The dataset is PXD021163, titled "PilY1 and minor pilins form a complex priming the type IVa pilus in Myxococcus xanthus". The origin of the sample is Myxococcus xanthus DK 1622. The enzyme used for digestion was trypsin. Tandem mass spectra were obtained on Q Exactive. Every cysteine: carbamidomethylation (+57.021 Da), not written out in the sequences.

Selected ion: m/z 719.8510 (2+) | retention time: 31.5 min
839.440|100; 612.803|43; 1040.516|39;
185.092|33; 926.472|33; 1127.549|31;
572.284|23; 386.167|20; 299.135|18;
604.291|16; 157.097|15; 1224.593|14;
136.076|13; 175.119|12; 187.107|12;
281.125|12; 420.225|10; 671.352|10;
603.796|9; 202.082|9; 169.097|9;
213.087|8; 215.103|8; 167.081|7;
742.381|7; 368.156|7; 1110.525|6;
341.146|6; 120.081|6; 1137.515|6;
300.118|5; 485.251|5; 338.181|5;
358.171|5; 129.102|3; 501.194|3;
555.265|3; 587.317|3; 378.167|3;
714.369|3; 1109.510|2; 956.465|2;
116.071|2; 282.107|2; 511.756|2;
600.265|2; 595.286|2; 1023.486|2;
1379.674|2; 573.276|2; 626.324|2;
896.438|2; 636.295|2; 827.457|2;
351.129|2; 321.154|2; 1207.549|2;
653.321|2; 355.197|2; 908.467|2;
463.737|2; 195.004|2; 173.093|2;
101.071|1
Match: VDPSNSPAVSFYR [very high]
Modifications: none
Calculated mass: 1437.6888 Da
Precursor error: -1.0 ppm
Protein: Acetyltransferase, GNAT family (MXAN_6704, Q1CXQ2)
Order taken from the database: V1-D2
Ion assignments: 120.08 imm F, 136.08 imm Y, 157.10 internal PS-CO, 167.08 internal PS-H2O, 169.10 internal PA, 175.12 y1, 185.09 internal PS, 187.11 a2, 202.08 internal SN, 213.09 internal DP, 215.10 b2, 281.13 internal PSN-H2O, 282.11 internal DPS-H2O, 299.14 internal PSN, 300.12 internal DPS, 321.15 y2-NH3, 338.18 y2, 355.20 internal SPAV, 386.17 internal PSNS, 420.23 y7²⁺, 463.74 y8²⁺, 485.25 y3, 511.76 y9-H2O²⁺, 572.28 y4, 600.27 b6, 603.80 y11-H2O²⁺, 604.29 y11-NH3²⁺, 612.80 y11²⁺, 671.35 y5, 742.38 y6, 839.44 y7, 908.47 y8-H2O, 926.47 y8, 1023.49 y9-NH3, 1040.52 y9, 1110.53 y10-NH3, 1127.55 y10, 1224.59 y11